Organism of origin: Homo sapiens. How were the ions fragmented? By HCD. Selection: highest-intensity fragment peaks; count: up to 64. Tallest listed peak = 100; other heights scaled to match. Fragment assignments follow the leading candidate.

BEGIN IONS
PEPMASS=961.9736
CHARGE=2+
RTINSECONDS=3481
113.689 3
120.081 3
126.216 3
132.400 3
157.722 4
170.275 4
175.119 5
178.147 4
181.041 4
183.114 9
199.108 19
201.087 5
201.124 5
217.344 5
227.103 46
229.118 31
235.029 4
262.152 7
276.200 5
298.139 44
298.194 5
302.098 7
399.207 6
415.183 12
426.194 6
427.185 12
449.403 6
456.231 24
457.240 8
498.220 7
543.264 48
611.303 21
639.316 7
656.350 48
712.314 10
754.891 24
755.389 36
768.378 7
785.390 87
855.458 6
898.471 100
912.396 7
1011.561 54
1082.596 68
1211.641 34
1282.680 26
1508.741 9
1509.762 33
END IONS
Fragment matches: 175.119 y1+; 262.152 y2+; 399.207 y3+; 456.231 y4+; 543.264 y5+; 656.350 y6+; 785.390 y7+; 898.471 y8+; 1011.561 y9+; 1082.596 y10+; 1211.641 y11+; 1282.680 y12+; 754.891 y14++; 229.118 b2+; 415.183 b4+; 712.314 b7+; 912.396 b9+; 639.316 y6-NH3+; 201.124 a2+; 199.108 internal PE-CO; 201.087 internal EA; 227.103 internal PE; 298.139 internal PEA; 302.098 internal DAD; 427.185 internal PEAQ[+0.9840]; 498.220 internal PEAQ[+0.9840]A; 611.303 internal PEAQ[+0.9840]AL; 755.389 y14++ 13C
Likeliest peptide: LDADPEAQ[+0.9840]ALLEISGHSR (confidence 0.99)
Mods: deamidation on Q8
Molecular formula: C81H131N23O31
Theoretical neutral mass: 1921.9381 Da
Precursor error: -2.9 ppm
Cleavages seen: 14 of 17
Protein match: MTOR-associated protein MEAK7 (MEAK7, Q6P9B6)
Residues: 427-444
Order not shown by the fragments: L1-D2, A3-D4, P5-E6